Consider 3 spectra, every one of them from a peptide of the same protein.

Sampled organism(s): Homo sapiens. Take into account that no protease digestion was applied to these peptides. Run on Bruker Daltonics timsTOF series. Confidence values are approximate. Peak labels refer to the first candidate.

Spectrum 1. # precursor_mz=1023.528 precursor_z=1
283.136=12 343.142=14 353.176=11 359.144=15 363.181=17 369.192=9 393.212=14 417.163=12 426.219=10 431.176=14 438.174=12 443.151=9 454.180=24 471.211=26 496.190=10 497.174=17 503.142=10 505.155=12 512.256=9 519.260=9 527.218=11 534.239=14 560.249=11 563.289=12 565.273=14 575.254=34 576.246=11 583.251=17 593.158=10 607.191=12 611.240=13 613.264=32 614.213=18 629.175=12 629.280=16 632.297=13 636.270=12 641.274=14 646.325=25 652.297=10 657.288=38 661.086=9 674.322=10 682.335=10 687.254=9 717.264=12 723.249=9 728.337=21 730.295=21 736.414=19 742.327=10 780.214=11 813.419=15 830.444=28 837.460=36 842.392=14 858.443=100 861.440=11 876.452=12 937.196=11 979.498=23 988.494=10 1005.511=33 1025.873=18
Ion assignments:
b5: 575.254
a6: 646.325
b6-NH3: 657.288
b6: 674.322
b7-NH3: 728.337
y6: 736.414
a8: 830.444
y7: 837.460
b8: 858.443
prec-H2O: 1005.511
Interpretation: GETMRVAIF
Reliability: almost certain

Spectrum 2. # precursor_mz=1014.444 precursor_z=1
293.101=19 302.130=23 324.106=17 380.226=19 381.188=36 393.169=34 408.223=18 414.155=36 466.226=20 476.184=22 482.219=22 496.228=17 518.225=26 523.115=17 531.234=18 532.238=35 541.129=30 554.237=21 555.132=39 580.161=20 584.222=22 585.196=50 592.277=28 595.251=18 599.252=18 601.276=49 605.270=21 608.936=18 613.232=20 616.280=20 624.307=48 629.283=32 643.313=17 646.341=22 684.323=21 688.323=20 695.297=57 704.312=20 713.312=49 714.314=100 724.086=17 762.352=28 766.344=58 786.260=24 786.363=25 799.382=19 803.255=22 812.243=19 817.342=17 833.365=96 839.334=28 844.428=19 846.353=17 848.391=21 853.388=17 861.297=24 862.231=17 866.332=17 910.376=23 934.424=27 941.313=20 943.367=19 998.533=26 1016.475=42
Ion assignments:
b3: 302.130
y3: 414.155
b5-H2O: 482.219
PTTMT internal: 532.238
b6: 601.276
y6-H2O: 695.297
y6: 713.312
b7-H2O: 714.314
y7-H2O: 766.344
b8: 833.365
Interpretation: TEAPTTMTY
Reliability: almost certain

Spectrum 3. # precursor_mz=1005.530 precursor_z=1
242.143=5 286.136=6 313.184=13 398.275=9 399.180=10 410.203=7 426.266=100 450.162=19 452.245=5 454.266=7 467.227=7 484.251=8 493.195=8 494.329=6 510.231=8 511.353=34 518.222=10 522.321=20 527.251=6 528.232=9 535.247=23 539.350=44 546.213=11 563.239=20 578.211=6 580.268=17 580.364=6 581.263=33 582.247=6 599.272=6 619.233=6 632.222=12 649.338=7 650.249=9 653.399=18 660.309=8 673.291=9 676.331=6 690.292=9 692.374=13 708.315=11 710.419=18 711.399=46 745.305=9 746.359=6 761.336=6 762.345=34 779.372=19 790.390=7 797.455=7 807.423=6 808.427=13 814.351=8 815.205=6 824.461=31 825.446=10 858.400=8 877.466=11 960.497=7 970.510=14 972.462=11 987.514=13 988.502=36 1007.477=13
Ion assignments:
IAQ internal: 313.184
a4: 398.275
b4: 426.266
y4-NH3: 450.162
a5: 511.353
b5-NH3: 522.321
b5: 539.350
y5-NH3: 563.239
y5: 580.268
b6: 653.399
y6: 708.315
b7: 710.419
y7-NH3: 762.345
y7: 779.372
b8-NH3: 807.423
b8: 824.461
prec-H2O: 987.514
prec-NH3: 988.502
Interpretation: IIAQINGNY
Reliability: almost certain

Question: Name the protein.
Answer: V-set and immunoglobulin domain-containing protein 4 (VSIG4, Q9Y279).

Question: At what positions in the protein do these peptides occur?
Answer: TEAPTTMTY (241-249), GETMRVAIF (331-339), IIAQINGNY (369-377).

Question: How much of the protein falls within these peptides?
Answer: That is 27 of 399 residues, so 7%.